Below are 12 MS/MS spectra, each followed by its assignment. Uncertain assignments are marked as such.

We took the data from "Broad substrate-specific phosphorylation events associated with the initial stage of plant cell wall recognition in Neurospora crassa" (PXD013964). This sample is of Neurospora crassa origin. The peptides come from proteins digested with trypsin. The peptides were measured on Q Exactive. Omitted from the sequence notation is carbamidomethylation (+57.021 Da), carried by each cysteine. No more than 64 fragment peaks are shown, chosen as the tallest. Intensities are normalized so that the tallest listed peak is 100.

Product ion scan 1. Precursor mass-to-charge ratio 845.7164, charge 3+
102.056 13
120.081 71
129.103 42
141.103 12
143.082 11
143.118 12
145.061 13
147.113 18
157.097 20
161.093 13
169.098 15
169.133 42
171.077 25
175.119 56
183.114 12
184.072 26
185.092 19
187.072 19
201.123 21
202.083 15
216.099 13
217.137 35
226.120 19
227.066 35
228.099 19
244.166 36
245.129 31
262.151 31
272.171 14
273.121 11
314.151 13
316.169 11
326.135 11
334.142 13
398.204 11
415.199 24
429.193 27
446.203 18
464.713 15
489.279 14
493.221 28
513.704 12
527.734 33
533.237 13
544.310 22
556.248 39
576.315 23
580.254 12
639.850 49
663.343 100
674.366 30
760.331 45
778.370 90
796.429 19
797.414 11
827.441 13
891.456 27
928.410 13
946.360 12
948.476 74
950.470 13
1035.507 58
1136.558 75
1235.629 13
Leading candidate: SPFNSSAS(ph)PAGSGAVTSGLDSSNLSR selected as M+2, probable; or SPFNSS(ph)ASPAGSGAVTSGLDSSNLSR selected as M+2, outside chance
Mods: phosphorylation on S8 | Protein: INSIG domain-containing protein (NCU07869, Q7SBU0) | Residues: 68-93 | Organism: Neurospora crassa
Peak annotations (first sequence):
663.343: y6+
778.370: y7+
1136.558: y11+
948.476: y9+
120.081: Imm-F
1035.507: y10+
175.119: y1+
760.331: b8-H3PO4+
262.151: y2+
245.129: int(PF)
891.456: y8+
184.072: int(NS-H2O)
576.315: y5+
201.123: int(VT)
157.097: a2+
226.120: int(PAG)
185.092: b2+
446.203: b4+
169.098: int(PA)
202.083: int(NS)
489.279: y4+
928.410: b10-H3PO4+
216.099: int(AGS)
533.237: b5+
145.061: int(GS)
314.151: b3-H2O+
1235.629: y12+
141.103: int(PA-CO)
183.114: int(VT-H2O)
273.121: int(AGSG)

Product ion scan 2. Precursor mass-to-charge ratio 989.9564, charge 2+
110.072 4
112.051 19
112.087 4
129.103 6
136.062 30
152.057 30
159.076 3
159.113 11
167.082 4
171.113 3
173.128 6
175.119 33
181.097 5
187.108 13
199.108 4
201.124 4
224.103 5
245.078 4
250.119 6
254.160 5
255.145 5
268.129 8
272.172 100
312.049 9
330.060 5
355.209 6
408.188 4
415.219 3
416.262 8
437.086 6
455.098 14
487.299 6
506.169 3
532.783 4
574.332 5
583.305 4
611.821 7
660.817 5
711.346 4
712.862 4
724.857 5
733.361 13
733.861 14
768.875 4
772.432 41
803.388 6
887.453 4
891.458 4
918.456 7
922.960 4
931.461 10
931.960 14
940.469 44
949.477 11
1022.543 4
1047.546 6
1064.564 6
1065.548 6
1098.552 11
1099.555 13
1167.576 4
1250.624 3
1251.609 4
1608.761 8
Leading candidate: SVIDENGTPTSNGPRT(ph)PR selected as M+1, probable
Mods: phosphorylation on T16 | Protein: Condensin complex subunit 2 (NCU02828, Q7SCS0) | Residues: 69-86 | Organism: Neurospora crassa
Peak annotations:
272.172: y2+
940.469: precursor-H3PO4++
175.119: y1+
733.861: y14-H3PO4++ iso1
733.361: y14-H3PO4++
187.108: b2+
159.113: a2+
1608.761: b16-H3PO4+
611.821: y12-H3PO4++
1064.564: y10-H3PO4+
355.209: y3-H3PO4+
254.160: y2-H2O+
255.145: y2-NH3+
112.087: Imm-R-NH3
532.783: y10-H3PO4++
583.305: y11-H3PO4++
415.219: b4+

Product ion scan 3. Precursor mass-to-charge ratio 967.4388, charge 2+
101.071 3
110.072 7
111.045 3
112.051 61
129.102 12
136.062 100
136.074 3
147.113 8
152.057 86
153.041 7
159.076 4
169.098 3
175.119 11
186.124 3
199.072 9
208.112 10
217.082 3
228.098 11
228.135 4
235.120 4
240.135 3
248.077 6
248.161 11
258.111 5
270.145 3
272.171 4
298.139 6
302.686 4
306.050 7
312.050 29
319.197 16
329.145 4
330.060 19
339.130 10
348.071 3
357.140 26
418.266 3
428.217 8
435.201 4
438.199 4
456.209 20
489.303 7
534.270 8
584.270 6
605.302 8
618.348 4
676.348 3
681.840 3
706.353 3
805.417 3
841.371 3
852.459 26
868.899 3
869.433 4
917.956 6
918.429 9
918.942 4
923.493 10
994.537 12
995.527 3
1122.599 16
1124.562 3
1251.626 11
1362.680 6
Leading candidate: SAS(ph)EVQEGAAAPHEAVATK selected as M+1, favoured; or S(ph)ASEVQEGAAAPHEAVATK selected as M+1, outside chance
Protein: GTPase-activating protein GYP5 (NCU08499, Q7RUP0) | Residues: 2-20 | Organism: Neurospora crassa
Peak annotations (first sequence):
852.459: y8+
357.140: b4-H3PO4+
456.209: b5-H3PO4+
1122.599: y12+
319.197: y3+
129.102: y1-H2O+
994.537: y10+
248.161: y2+
228.098: b3-H3PO4+
1251.626: y13+
923.493: y9+
534.270: int(PHEAV)
605.302: int(PHEAVA)
147.113: y1+
489.303: y5+
110.072: Imm-H
917.956: precursor-H3PO4++
584.270: b6-H3PO4+
1362.680: y14-NH3+
258.111: int(EGA)
329.145: int(EGAA)
435.201: int(APHE)
618.348: y6+
159.076: b2+
418.266: y4+
681.840: y14-NH3++
101.071: Imm-Q
240.135: int(AAP)
841.371: b9-H3PO4+

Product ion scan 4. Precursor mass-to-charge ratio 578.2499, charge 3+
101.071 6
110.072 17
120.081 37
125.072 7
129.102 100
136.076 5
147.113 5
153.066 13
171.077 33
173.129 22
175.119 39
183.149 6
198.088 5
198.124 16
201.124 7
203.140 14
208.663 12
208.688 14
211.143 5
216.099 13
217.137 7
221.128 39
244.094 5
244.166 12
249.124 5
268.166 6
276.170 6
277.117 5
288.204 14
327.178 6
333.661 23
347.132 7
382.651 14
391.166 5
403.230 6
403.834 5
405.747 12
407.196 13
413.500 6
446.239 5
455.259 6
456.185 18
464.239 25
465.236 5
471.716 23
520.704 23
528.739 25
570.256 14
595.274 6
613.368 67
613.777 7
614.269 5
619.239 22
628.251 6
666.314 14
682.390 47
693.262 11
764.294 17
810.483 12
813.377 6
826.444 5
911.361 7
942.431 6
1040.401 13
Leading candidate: TRS(ph)HMAFENTSTSIA, favoured; or T(ph)RSHMAFENTSTSIA, outside chance
Protein: UTP--glucose-1-phosphate uridylyltransferase (NCU02797, Q7SEL5) | Residues: 30-44 | Organism: Neurospora crassa
Peak annotations (first sequence):
120.081: Imm-F
528.739: b9-H3PO4++
464.239: b4-H3PO4+
520.704: b8++
333.661: b6-H3PO4++
471.716: b8-H3PO4++
456.185: b7++
110.072: Imm-H
764.294: b6+
203.140: y2+
666.314: b6-H3PO4+
382.651: b6++
1040.401: b8+
407.196: b7-H3PO4++
693.262: b5+
347.132: b5++
911.361: b7+
813.377: b7-H3PO4+
595.274: b5-H3PO4+
942.431: b8-H3PO4+
327.178: b3-H3PO4+
628.251: b10++
391.166: int(FEN)

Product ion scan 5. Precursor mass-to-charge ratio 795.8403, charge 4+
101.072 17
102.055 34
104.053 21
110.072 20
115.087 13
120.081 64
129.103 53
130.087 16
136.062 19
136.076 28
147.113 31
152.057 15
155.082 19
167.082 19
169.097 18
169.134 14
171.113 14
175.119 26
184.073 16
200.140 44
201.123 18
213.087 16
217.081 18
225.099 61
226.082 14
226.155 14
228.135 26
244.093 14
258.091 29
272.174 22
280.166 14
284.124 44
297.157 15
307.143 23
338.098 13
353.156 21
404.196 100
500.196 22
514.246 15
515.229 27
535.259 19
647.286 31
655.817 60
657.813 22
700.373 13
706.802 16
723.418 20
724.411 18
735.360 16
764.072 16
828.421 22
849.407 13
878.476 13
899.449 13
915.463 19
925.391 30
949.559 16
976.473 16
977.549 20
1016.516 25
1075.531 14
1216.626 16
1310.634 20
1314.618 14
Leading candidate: SHQLS(ph)PDRAPQDPGETDETLMFDQPCK selected as M+1, probable
Mods: phosphorylation on S5 | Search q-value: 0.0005 | Protein: non-specific serine/threonine protein kinase (cpc-3, Q1K849) | Residues: 234-260 | Organism: Neurospora crassa
Peak annotations:
404.196: y3+
120.081: Imm-F
225.099: b2+
129.103: y1-H2O+
284.124: int(PGE)
102.055: Imm-E
147.113: y1+
647.286: y5+
925.391: y7+
515.229: y4-NH3+
307.143: y2+
500.196: int(PGETD)
657.813: b12-H3PO4++
104.053: Imm-M
353.156: b3+
110.072: Imm-H
535.259: b5-H3PO4+
101.072: Imm-Q
130.087: y1-NH3+
706.802: b12++
514.246: y4-H2O+
297.157: int(APQ)
1314.618: b12-H3PO4+

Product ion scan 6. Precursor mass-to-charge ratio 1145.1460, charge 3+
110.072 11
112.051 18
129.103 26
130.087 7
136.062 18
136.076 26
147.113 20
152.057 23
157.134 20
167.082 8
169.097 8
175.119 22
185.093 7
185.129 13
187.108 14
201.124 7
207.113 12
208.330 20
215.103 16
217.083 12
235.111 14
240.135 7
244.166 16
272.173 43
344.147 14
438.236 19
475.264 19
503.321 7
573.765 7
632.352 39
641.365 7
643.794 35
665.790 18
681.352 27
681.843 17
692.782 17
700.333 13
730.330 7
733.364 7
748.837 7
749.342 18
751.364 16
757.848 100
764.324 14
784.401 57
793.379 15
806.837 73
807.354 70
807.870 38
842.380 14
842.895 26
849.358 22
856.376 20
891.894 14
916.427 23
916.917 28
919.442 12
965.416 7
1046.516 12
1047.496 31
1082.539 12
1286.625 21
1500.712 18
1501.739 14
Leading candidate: T(ph)EPHSGNVSEAGDLASTTDVAS(ph)VGAADDDKEVK selected as M+1, outside chance; or TEPHS(ph)GN(deam)VSEAGDLASTTDVAS(ph)VGAADDDKEVK, outside chance; or TEPHS(ph)GNVSEAGDLASTTDVAS(ph)VGAADDDKEVK selected as M+1, outside chance; or TEPHSGNVS(ph)EAGDLASTTDVAS(ph)VGAADDDKEVK selected as M+1, outside chance
Peak annotations (first sequence):
1047.496: y10+
129.103: y1-H2O+
1286.625: y13-H3PO4+
147.113: y1+
1500.712: y15-H3PO4+
891.894: y17-H2O++
764.324: b15-H2O++
919.442: y8+
110.072: Imm-H
733.364: y6+
130.087: y1-NH3+
503.321: y4+

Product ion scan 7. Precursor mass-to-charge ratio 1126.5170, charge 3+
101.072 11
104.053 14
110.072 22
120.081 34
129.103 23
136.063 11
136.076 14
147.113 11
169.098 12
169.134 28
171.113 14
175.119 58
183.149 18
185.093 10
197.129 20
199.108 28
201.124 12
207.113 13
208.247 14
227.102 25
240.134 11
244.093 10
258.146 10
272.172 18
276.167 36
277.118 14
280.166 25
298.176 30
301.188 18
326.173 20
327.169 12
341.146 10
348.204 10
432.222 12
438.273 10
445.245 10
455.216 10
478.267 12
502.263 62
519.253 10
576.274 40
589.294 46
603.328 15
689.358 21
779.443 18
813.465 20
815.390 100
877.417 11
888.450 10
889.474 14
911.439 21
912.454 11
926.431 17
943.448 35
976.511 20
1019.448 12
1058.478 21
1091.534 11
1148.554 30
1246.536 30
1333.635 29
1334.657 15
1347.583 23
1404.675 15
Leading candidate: SVS(ph)PIHPLPPSITCSFEVTGMDQPESPETR selected as M+2, uncertain; or S(ph)VSPIHPLPPSITCSFEVTGMDQPESPETR selected as M+2, uncertain
Protein: Ubiquitin carboxyl-terminal hydrolase 19 (NCU00398, U9W3G1) | Residues: 306-335 | Organism: Neurospora crassa
Peak annotations (first sequence):
815.390: y7+
502.263: y4+
175.119: y1+
589.294: y5+
276.167: y2+
943.448: y8+
120.081: Imm-F
1246.536: y11+
298.176: int(PSI)
199.108: int(PE-CO)
227.102: int(PE)
280.166: int(PSI-H2O)
1347.583: y12+
110.072: Imm-H
1058.478: y9+
911.439: b8+
813.465: b8-H3PO4+
603.328: b6-H3PO4+
277.118: int(FE)
104.053: Imm-M
169.098: b2-H2O+
201.124: int(SI)
101.072: Imm-Q
240.134: int(VTG-H2O)
185.093: int(PS)
244.093: int(DQ)
348.204: int(PIH)
258.146: int(VTG)
341.146: int(DQP)

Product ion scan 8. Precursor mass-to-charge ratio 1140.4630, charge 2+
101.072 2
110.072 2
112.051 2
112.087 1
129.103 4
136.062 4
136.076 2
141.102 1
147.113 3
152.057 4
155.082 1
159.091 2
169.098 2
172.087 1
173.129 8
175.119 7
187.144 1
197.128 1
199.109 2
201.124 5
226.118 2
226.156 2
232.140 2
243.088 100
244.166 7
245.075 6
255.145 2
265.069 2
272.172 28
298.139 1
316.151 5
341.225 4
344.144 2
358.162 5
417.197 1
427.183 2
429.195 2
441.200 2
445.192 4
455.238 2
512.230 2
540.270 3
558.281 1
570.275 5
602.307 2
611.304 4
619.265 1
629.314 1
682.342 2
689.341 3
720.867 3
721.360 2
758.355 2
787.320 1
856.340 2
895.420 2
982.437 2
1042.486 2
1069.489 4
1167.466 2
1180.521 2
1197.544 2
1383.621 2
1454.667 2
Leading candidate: TVDELAAWQSSHS(ph)SFNS(ph)PR selected as M+1, favoured; or TVDELAAWQSS(ph)HSSFNS(ph)PR selected as M+1, outside chance; or TVDELAAWQS(ph)SHSSFNS(ph)PR selected as M+1, outside chance
Protein: DUF1776-domain-containing protein (NCU08354, Q7SGR1) | Residues: 460-478 | Organism: Neurospora crassa
Peak annotations (first sequence):
272.172: y2+
173.129: a2+
175.119: y1+
201.124: b2+
316.151: b3+
358.162: int(DEL)
445.192: b4+
611.304: b6-H2O+
689.341: y6-H3PO4+
540.270: b5-H2O+
159.091: Imm-W
455.238: y4-H3PO4+
682.342: b7-H2O+
427.183: b4-H2O+
101.072: Imm-Q
110.072: Imm-H
1167.466: y10-H3PO4+
344.144: int(VDE)
255.145: y2-NH3+
856.340: y7-H3PO4+
602.307: y5-H3PO4+
417.197: a4+
629.314: b6+
112.087: Imm-R-NH3
298.139: b3-H2O+
558.281: b5+
787.320: y6+

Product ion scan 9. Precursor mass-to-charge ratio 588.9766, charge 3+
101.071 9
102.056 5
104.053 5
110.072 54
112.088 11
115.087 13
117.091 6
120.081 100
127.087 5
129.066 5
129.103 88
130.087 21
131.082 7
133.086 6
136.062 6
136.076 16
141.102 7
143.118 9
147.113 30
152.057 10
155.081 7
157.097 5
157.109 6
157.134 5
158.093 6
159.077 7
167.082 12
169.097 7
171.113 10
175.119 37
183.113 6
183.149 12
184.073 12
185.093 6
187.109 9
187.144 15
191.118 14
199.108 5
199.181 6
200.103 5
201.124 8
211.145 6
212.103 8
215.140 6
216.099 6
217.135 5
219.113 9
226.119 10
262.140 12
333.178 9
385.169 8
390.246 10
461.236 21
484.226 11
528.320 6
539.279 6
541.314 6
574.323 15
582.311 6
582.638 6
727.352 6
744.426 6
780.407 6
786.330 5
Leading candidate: KSAAGLLS(ph)PNGLLGAADK selected as M+2, favoured
Peak annotations:
129.103: y1-H2O+
147.113: y1+
461.236: y5+
130.087: y1-NH3+
574.323: y6+
262.140: y2+
333.178: y3+
582.311: precursor-H2O+++
582.638: precursor-NH3+++
528.320: b6+
744.426: y8+
199.108: b2-NH3+

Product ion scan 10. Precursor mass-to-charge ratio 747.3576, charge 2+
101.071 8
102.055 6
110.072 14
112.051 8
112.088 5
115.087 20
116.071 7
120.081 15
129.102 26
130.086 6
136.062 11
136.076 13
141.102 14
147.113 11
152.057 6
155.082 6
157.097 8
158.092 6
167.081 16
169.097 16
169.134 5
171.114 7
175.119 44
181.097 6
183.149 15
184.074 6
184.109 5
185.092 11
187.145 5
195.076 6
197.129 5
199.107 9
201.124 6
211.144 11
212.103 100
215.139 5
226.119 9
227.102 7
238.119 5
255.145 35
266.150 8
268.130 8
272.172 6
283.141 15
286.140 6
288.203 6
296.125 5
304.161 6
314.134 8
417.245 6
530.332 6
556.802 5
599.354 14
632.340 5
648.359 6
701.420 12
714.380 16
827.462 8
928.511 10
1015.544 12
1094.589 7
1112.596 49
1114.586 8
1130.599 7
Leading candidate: GGPAPSTIDS(ph)LLER selected as M+1, secure
Mods: phosphorylation on S10 | Protein: Anucleate primary sterigmata protein B (NCU17239, V5IMM0) | Residues: 874-887 | Organism: Neurospora crassa
Peak annotations:
212.103: b3+
1112.596: y10-H3PO4+
175.119: y1+
255.145: a4+
714.380: y6-H3PO4+
283.141: b4+
599.354: y5-H3PO4+
1015.544: y9-H3PO4+
928.511: y8-H3PO4+
226.119: int(GPA)
268.130: int(PST-H2O)
827.462: y7-H3PO4+
266.150: int(PAP)
530.332: y4+
102.055: Imm-E
158.092: y1-NH3+
286.140: int(PST)
417.245: y3+
304.161: y2+
184.109: a3+
556.802: y10-H3PO4++
112.088: Imm-R-NH3

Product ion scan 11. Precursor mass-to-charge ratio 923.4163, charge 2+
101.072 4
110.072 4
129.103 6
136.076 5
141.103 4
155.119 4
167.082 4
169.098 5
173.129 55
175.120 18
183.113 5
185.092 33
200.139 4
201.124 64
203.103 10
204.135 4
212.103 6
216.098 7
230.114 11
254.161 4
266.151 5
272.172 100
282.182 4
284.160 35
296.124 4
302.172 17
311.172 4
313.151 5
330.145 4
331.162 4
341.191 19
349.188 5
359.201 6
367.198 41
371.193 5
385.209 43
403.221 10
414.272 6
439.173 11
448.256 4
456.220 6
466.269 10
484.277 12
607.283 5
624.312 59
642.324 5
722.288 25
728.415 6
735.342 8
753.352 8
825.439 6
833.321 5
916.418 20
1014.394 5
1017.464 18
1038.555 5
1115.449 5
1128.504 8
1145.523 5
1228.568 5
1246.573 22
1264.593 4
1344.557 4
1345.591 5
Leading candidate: SITTVTQTYEPADS(ph)PR, secure
Mods: phosphorylation on S14 | Precursor mass error: -0.7 ppm | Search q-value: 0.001 | Protein: Orotidine 5'-phosphate decarboxylase (pyr-4, P05035) | Residues: 212-227 | Organism: Neurospora crassa
Peak annotations:
272.172: y2+
201.124: b2+
624.312: y6-H3PO4+
173.129: a2+
385.209: b4-H2O+
284.160: b3-H2O+
185.092: int(TT-H2O)
722.288: y6+
1246.573: y11-H3PO4+
916.418: y8-H3PO4+
341.191: y3-H3PO4+
1017.464: y9-H3PO4+
175.120: y1+
302.172: b3+
484.277: b5-H2O+
230.114: int(TQ)
439.173: y3+
403.221: b4+
203.103: int(TT)
753.352: y7-H3PO4+
456.220: y4-H3PO4+
212.103: int(TQ-H2O)
183.113: b2-H2O+
833.321: y7-H2O+
313.151: int(TQT-H2O)
1115.449: y9+
136.076: Imm-Y
1014.394: y8+
1145.523: y10-H3PO4+
169.098: int(PA)
101.072: Imm-Q
254.161: y2-H2O+
331.162: int(TQT)
1344.557: y11+
141.103: int(PA-CO)

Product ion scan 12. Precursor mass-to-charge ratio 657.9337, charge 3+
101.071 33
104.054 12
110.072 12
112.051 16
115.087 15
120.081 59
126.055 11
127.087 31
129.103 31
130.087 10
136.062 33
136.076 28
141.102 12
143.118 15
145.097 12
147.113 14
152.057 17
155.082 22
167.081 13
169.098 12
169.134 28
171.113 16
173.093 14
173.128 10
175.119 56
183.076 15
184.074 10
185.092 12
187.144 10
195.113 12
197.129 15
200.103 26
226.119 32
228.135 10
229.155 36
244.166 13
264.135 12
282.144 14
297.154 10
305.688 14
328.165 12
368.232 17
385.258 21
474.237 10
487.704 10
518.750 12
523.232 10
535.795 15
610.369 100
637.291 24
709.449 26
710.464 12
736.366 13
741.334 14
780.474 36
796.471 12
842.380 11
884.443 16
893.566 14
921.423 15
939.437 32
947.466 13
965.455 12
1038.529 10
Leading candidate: SGSQGM(ox)S(ph)FGPPTSMFNSR selected as M+1, outside chance; or S(ph)GSQGM(ox)SFGPPTSMFNSR selected as M+1, outside chance; or SGS(ph)QGM(ox)SFGPPTSMFNSR selected as M+1, outside chance
Peak annotations (first sequence):
120.081: Imm-F
175.119: y1+
101.071: Imm-Q
939.437: y8+
921.423: y8-H2O+
741.334: y6+
104.054: Imm-M
518.750: y9++
842.380: y7+